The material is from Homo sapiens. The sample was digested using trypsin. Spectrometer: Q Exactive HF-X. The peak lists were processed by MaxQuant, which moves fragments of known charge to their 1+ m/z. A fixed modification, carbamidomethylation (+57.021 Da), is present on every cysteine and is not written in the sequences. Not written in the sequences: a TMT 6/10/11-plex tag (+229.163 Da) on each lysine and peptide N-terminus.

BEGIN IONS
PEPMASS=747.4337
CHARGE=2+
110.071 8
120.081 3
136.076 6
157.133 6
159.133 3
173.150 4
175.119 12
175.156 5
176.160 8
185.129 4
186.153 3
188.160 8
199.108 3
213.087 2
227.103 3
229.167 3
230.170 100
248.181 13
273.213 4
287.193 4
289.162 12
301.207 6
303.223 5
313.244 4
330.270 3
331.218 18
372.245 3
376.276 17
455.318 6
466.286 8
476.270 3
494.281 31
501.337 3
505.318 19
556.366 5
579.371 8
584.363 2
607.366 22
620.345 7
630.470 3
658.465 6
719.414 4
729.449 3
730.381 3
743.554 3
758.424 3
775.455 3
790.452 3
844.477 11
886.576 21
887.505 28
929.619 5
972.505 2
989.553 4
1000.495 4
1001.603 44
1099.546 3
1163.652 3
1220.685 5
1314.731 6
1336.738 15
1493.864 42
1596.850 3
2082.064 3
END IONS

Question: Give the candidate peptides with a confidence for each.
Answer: TYLPAVDEK
How sure: firm

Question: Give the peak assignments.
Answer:
136.076: Y immonium
230.170: tag ion
303.223: a1
331.218: b1
376.276: y1
466.286: a2
476.270: b2-18
494.281: b2
505.318: y2
579.371: a3
607.366: b3
620.345: y3
719.414: y4
775.455: b5
790.452: y5
887.505: y6
989.553: b7
1163.652: y8
1493.864: precursor